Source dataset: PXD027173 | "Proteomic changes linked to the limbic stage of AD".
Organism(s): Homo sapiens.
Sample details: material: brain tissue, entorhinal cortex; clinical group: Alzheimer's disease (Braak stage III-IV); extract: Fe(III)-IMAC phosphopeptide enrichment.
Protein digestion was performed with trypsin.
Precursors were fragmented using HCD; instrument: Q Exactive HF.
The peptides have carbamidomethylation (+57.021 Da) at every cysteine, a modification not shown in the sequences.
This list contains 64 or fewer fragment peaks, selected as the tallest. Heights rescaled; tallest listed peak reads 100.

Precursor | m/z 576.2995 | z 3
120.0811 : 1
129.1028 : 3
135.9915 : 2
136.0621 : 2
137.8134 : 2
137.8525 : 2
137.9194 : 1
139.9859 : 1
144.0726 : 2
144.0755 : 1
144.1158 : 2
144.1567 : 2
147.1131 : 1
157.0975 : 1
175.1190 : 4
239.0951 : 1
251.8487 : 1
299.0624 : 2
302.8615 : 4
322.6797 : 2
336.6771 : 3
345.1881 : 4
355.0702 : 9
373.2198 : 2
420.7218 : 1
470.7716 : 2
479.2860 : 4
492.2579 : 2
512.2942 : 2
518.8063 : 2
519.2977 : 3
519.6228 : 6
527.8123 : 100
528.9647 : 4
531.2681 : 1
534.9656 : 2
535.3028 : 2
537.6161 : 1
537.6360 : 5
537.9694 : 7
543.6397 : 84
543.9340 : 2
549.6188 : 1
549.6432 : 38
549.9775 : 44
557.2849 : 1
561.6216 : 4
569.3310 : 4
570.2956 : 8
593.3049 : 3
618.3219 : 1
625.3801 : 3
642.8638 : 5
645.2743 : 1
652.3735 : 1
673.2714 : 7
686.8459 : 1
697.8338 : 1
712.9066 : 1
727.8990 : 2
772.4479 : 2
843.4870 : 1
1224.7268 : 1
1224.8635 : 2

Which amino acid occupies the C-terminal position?
Arginine, written R.

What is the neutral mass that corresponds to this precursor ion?
Evaluating 3 × (m/z − 1.00728) gives 1725.877 Da.

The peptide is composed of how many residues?
14 residues.

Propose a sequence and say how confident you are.
TSRFT(+79.97)PPAFIRPTR, probability 99%

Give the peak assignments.
527.8123 -> y9²⁺ | 543.6397 -> precursor-H3PO4³⁺ | 570.2956 -> precursor-H2O³⁺ | 673.2714 -> b5 | 642.8638 -> y11-H3PO4²⁺ | 175.1190 -> y1 | 569.3310 -> y10-H3PO4²⁺ | 479.2860 -> y8²⁺ | 345.1881 -> b3 | 519.2977 -> y9-NH3²⁺ | 336.6771 -> b6-H3PO4²⁺ | 625.3801 -> y5-NH3 | 373.2198 -> y3 | 492.2579 -> b4 | 727.8990 -> b13-H3PO4²⁺ | 518.8063 -> y9-H2O²⁺ | 772.4479 -> y6-NH3 | 470.7716 -> y8-NH3²⁺ | 512.2942 -> y4-NH3 | 120.0811 -> F immonium | 843.4870 -> y7-NH3 | 618.3219 -> y10²⁺ | 645.2743 -> a5 | 420.7218 -> b8-H3PO4²⁺